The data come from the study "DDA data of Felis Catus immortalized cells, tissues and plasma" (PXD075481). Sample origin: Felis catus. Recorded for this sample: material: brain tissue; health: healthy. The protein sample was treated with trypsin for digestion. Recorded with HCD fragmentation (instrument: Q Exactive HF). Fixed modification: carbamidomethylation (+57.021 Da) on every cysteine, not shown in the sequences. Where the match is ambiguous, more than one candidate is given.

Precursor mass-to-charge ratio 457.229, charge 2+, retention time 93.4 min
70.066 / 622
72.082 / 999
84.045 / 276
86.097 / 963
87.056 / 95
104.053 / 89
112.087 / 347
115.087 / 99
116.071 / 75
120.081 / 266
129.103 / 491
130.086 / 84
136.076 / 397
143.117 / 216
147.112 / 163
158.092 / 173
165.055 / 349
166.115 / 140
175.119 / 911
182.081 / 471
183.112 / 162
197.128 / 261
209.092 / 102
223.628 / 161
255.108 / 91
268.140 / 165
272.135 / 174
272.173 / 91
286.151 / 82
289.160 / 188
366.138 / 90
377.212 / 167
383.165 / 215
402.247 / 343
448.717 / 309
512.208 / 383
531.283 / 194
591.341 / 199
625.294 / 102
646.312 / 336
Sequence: [Gln->pyro-Glu]-QRDELNR (0.99)
Mods: cyclisation to pyroglutamate on the N-terminus; Explained intensity: 48%; Organism: Felis catus; Measured neutral mass: 912.443 Da
Fragment assignments: a1 84.045, Imm-L/I 86.097, Imm-N 87.056, Imm-R-NH3 112.087, y1-NH3 158.092, y1 175.119, b2 268.140, y2-NH3 272.135, y2 289.160, b3-NH3 366.138, b3 383.165, y3 402.247, precursor-NH3^2 448.717, b4 512.208, y4 531.283, b5 625.294, y5 646.312